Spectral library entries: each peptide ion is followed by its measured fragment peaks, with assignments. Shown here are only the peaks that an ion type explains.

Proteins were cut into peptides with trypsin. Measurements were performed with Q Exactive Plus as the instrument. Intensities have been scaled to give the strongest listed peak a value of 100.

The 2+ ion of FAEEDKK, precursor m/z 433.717
84.082 10 immonium K-17
102.056 4 immonium E
120.081 100 immonium F
129.103 24 y1-18
130.087 5 y1-17
147.113 15 y1
173.092 4 internal AE-28
191.118 39 a2
201.087 4 internal AE
219.113 21 b2
244.129 8 internal DK
275.208 19 y2
390.233 4 y3
445.156 3 internal AEED
501.267 2 y4-18
519.278 7 y4
630.310 12 y5-18
648.320 28 y5
701.346 2 y6-18
719.357 36 y6
Chance of being right: 0.99